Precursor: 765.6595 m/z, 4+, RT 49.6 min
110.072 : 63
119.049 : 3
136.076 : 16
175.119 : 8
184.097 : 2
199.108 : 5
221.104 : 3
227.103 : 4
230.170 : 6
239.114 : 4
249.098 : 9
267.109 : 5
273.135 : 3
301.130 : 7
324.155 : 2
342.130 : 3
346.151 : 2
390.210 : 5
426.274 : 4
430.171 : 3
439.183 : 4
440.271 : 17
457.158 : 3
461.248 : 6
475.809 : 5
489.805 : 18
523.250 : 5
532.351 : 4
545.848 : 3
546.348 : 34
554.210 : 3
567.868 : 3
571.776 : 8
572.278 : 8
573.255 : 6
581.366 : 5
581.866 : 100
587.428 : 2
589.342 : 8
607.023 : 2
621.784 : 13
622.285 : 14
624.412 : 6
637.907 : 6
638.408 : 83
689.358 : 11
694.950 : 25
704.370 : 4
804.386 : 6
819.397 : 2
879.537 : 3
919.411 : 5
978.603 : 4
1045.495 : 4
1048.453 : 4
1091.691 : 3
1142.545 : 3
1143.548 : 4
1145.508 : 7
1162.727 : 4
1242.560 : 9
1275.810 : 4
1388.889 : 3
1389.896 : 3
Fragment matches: [(175.12, "y1 +R"), (390.21, "y3 +SQ"), (461.25, "y4 +A"), (689.36, "y5 +K(+100.02)"), (804.39, "y6 +D"), (919.41, "y7 +D"), (1048.45, "y8 +E"), (1145.51, "y9 +P"), (573.26, "y9^2"), (1242.56, "y10 +P"), (621.78, "y10^2"), (587.43, "b1 +(+229.16)-K(+229.16)"), (879.54, "b3 +YE"), (440.27, "b3^2"), (978.60, "b4 +V"), (489.81, "b4^2"), (1091.69, "b5 +L"), (546.35, "b5^2"), (1162.73, "b6 +A"), (581.87, "b6^2"), (1275.81, "b7 +L"), (638.41, "b7^2"), (1388.89, "b8 +L"), (694.95, "b8^2"), (199.11, "internal-EP-28"), (227.10, "internal-EP"), (239.11, "internal-HE-28"), (249.10, "internal-HE-18"), (267.11, "internal-HE"), (273.14, "internal-YH-28"), (301.13, "internal-YH"), (324.16, "internal-EPP"), (342.13, "internal-PED"), (430.17, "internal-YHE"), (439.18, "internal-PPED"), (457.16, "internal-PEDD"), (554.21, "internal-PPEDD"), (110.07, "Imm-H"), (136.08, "Imm-Y"), (230.17, "cleaved tag"), (622.29, "y10^2+i"), (1389.90, "b8+i")]
ID: (+229.16)-K(+229.16)YEVLALLYHEPPEDDK(+100.02)ASQR, 90%
Mods: a TMT 6/10/11-plex tag on the N-terminus, a TMT 6/10/11-plex tag on K1 and succinylation on K17
Formula: C132[13C]8H217N31[15N]2O43
Matched intensity: 85%
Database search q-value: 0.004
Protein: Calsequestrin-1 (Casq1, O09165)
Species: Mus musculus

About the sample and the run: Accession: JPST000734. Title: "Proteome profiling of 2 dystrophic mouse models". The sample derives from Mus musculus. Sample conditions: strain: C57BL/6 background; material: tibialis anterior muscle; health: mixed: healthy and Duchenne muscular dystrophy models; time: 80 weeks of age; multiplexed genotypes: wild type, mdx, mdx52 (3 mice each); fraction: IEF fraction 46. Protease used: trypsin. Acquired on Q Exactive with HCD.